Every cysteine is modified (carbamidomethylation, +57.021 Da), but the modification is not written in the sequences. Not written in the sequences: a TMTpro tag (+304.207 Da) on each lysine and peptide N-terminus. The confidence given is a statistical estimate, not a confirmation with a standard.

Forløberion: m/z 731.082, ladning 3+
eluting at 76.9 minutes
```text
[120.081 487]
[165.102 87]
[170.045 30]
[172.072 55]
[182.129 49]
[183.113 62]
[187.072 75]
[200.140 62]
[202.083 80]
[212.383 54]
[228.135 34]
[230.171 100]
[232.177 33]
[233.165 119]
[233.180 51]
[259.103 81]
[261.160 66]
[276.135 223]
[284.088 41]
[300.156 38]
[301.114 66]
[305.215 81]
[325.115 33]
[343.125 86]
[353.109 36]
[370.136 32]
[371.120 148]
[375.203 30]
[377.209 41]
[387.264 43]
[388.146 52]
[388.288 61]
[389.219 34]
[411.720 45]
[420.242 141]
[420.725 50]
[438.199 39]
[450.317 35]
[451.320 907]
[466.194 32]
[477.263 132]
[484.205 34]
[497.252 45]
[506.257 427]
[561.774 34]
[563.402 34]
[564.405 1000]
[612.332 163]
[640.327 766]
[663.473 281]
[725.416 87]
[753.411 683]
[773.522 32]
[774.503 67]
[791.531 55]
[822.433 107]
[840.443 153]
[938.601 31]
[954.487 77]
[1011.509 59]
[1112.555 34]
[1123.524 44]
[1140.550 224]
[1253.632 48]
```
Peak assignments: 120.08 -> imm. F, 172.07 -> NG internal, 187.07 -> GE internal, 200.14 -> QV-CO internal, 202.08 -> SN internal, 228.14 -> QV internal, 233.17 -> LF-CO internal, 259.10 -> SNG internal, 261.16 -> LF internal, 276.14 -> FQ internal, 300.16 -> GEL internal, 301.11 -> NGE internal, 305.22 -> cleaved tag, 375.20 -> FQV internal, 388.15 -> SNGE internal, 389.22 -> LFQ internal, 420.24 -> b(1), 451.32 -> y(1), 477.26 -> b(2), 564.41 -> y(2), 612.33 -> a(3), 640.33 -> b(3), 663.47 -> y(3), 725.42 -> a(4), 753.41 -> b(4), 773.52 -> y(4)-H2O, 774.50 -> y(4)-NH3, 791.53 -> y(4), 822.43 -> b(5)-H2O, 840.44 -> b(5), 938.60 -> y(5), 954.49 -> b(6), 1011.51 -> b(7), 1112.56 -> a(8), 1123.52 -> b(8)-NH3, 1140.55 -> b(8), 1253.63 -> b(9)
Proposed peptide: DGYISNGELFQVLK
Estimated probability: 99%
Chemical formula: C88[13C]14H161N19[15N]4O29
Calculated mass: 2190.2182 Da
Explained intensity: 79%
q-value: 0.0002

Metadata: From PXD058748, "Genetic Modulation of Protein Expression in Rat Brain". The sample derives from Rattus norvegicus. The sample: material: whole brain. Proteolysis was carried out with trypsin. MS/MS on Orbitrap Fusion, fragmentation by HCD.